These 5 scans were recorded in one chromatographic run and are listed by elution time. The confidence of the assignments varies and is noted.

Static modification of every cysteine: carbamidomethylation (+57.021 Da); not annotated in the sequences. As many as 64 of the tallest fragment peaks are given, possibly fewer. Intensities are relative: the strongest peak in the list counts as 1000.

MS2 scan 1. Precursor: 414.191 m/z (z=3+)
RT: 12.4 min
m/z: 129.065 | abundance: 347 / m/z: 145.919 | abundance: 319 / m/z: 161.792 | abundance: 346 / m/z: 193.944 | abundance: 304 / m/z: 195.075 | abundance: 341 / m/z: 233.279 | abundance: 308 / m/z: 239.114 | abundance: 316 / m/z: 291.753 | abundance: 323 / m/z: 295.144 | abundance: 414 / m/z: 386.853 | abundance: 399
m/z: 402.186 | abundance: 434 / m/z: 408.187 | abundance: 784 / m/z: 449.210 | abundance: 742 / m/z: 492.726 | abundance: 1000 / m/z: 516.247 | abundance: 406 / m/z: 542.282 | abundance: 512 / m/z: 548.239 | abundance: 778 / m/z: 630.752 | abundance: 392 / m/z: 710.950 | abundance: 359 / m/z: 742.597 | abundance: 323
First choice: QQSGPHFM[Oxidation]HR (0.50); something else (0.50)
Ions assigned: 239.114 b2-H2O, 408.187 p-H2O+++, 449.210 y7++, 492.726 y8++, 542.282 y4-CH4SO, 548.239 y9-NH3++

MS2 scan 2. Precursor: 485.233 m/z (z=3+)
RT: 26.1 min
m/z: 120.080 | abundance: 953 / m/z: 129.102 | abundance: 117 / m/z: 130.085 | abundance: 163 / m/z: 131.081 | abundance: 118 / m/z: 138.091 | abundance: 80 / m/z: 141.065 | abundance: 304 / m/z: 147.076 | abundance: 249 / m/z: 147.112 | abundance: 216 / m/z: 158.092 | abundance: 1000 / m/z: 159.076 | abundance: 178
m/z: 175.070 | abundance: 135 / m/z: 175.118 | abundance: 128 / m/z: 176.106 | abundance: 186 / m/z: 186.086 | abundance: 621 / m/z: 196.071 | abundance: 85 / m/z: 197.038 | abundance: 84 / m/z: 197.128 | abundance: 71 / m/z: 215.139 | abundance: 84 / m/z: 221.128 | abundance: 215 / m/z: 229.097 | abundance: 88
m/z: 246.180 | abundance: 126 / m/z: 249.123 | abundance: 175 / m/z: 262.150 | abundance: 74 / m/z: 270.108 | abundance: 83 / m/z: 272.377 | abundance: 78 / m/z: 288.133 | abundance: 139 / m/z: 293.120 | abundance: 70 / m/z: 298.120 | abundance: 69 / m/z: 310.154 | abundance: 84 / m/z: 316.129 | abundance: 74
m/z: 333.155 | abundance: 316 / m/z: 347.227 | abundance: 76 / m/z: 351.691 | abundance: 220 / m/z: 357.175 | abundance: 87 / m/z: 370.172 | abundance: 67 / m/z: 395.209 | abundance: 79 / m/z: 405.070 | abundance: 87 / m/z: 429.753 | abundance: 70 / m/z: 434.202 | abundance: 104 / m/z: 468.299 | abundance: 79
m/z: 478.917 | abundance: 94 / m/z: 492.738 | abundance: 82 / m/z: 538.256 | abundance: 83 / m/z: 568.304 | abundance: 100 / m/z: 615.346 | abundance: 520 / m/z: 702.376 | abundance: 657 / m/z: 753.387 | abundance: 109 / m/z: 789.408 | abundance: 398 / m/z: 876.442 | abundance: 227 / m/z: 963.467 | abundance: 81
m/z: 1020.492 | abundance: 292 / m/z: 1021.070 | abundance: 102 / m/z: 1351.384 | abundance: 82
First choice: NAFTGSSSSGT[Dehydrated]QTVK (0.80); NAFTGSSSSGTQT[Dehydrated]VK (0.05); something else (0.15)
Localization is not certain.
Protein match: Uncharacterized protein (NVIE_027290, A0A060HPE4)
Ions assigned (top candidate): 120.080 Imm-F, 129.102 y1-H2O, 130.085 y1-NH3, 131.081 int. TG-CO, 141.065 int. GT[Dehydrated], 147.076 int. SS-CO, 147.112 y1, 158.092 a2, 159.076 int. TG, 175.070 int. SS, 186.086 b2, 221.128 int. FT-CO, 246.180 y2, 249.123 int. FT, 316.129 b3-NH3, 333.155 b3, 347.227 y3, 351.691 y7++, 370.172 int. GT[Dehydrated]QT, 395.209 y8++, 434.202 b4, 615.346 y6, 702.376 y7, 789.408 y8, 876.442 y9, 963.467 y10, 1020.492 y11

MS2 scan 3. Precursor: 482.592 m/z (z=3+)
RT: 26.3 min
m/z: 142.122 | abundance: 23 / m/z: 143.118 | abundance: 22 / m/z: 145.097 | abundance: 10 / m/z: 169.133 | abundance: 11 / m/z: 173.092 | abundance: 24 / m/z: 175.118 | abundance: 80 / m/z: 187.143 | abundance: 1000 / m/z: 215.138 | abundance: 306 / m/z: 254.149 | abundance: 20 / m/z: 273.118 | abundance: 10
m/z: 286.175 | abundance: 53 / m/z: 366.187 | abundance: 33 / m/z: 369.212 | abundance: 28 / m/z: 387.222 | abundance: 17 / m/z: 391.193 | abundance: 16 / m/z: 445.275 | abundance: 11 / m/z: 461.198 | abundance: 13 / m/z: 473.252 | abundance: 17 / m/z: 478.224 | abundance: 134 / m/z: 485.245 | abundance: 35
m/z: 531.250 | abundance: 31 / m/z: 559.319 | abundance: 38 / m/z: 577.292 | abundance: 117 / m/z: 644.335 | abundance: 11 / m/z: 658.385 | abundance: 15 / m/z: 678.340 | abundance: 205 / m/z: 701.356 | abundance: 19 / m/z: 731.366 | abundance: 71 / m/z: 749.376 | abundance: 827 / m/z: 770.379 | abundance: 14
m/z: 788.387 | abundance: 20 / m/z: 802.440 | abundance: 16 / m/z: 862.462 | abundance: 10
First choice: RGTTS[Formyl]LGSVNAQVK (0.20); RGTT[Formyl]SLGSVNAQVK (0.10); RGT[Formyl]TSLGSVNAQVK (0.10); something else (0.60)
Localization is not certain.
Ions assigned (top candidate): 445.275 y4, 531.250 b5, 559.319 y5, 644.335 b6, 658.385 y6, 701.356 b7, 770.379 b8-H2O, 788.387 b8, 802.440 y8

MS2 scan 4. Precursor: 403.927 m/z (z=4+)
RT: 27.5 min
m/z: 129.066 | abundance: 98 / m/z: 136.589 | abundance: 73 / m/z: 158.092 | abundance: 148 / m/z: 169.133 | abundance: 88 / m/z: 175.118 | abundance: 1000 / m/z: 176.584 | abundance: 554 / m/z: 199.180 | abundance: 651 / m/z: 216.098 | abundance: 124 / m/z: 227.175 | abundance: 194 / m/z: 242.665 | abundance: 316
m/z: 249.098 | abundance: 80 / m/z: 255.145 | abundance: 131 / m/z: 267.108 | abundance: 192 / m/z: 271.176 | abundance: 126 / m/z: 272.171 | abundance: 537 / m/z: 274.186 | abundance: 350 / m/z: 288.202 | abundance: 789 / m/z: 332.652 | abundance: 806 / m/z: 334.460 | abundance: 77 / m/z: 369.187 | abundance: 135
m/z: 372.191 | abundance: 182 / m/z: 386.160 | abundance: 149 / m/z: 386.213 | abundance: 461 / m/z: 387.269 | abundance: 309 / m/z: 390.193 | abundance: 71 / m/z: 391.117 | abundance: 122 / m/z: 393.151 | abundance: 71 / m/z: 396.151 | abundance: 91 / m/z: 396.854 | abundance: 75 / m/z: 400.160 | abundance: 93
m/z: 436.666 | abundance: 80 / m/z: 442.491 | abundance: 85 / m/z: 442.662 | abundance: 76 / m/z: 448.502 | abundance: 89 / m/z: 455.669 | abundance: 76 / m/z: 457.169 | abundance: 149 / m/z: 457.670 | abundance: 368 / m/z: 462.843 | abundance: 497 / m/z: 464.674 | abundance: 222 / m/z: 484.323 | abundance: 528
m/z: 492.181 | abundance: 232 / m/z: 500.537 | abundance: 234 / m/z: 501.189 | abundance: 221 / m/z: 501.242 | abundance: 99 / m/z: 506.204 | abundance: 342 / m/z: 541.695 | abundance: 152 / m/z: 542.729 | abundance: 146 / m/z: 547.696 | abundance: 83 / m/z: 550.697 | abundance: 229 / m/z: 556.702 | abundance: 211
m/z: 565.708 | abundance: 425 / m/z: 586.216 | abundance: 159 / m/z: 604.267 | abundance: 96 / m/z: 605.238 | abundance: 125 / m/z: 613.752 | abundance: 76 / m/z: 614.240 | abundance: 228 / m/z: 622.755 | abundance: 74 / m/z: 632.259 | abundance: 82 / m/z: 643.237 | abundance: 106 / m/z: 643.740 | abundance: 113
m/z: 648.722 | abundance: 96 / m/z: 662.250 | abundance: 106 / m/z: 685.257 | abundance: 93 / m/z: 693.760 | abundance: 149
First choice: LITNAGDSSNTDNPR with a calcium ion in place of two protons (+37.947 Da); the site is not settled (0.90)
Protein match: Putative 2-alkenal reductase (NVIE_011300, A0A060HP70)
Ions assigned: 136.589 y2++, 158.092 y1-NH3, 175.118 y1, 199.180 a2, 227.175 b2, 255.145 y2-NH3, 272.171 y2, 369.187 y3-NH3, 386.213 y3, 501.242 y4, 541.695 y10-H2O++, 550.697 y10++, 586.216 y11++, 643.237 y12++, 643.740 y12++ M+1, 693.760 y13++

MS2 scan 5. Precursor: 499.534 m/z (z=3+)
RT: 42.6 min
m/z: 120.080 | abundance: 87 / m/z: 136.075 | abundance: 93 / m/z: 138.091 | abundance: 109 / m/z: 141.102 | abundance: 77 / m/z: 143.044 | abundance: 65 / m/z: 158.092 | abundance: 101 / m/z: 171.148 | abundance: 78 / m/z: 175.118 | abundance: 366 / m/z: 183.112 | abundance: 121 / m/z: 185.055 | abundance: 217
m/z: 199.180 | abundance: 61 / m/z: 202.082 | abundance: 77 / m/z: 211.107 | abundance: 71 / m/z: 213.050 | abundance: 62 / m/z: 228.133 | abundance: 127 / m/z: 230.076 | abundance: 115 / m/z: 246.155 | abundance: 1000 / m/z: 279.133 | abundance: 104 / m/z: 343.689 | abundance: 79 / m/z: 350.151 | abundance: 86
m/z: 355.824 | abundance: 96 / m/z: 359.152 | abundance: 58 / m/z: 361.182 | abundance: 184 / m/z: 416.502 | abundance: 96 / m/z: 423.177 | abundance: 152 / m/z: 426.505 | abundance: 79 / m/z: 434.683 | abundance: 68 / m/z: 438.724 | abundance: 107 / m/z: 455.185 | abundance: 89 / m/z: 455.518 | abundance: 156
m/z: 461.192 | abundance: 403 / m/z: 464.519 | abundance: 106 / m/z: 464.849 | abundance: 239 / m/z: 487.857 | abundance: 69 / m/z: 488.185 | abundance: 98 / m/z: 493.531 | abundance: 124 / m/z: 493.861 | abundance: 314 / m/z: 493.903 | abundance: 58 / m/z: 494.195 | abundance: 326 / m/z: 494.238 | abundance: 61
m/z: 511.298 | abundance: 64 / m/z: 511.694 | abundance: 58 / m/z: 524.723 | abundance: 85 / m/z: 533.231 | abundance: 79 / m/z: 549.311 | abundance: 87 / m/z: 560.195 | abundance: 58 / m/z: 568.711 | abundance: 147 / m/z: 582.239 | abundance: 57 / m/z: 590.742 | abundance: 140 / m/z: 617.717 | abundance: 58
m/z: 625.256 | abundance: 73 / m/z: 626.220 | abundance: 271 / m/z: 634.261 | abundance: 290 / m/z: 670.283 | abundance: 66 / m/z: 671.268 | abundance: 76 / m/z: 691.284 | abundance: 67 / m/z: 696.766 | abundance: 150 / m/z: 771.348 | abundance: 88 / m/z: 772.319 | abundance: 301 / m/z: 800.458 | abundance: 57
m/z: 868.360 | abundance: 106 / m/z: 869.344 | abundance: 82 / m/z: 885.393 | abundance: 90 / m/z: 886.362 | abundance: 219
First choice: unassigned

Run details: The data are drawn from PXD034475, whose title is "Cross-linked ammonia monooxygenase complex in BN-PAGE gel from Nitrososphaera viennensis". Source species: Nitrososphaera viennensis EN76. The study investigates the subunit composition and structure of the archaeal ammonia monooxygenase (AMO) complex. This dataset holds the in-gel DSSO cross-linking of the AMO band cut from a blue-native PAGE gel of Nitrososphaera viennensis membrane extracts, one sample measured with and without FAIMS at several compensation voltages. Recorded for this sample: strain: EN76; material: membrane protein complex (ammonia monooxygenase band); treatment: DSSO cross-linking; medium: freshwater medium with ammonium chloride and pyruvate, continuous culture; extract: DDM membrane extract, BN-PAGE band 7. Proteolysis: trypsin. Fragmentation was carried out by HCD, with Q Exactive HF as the instrument.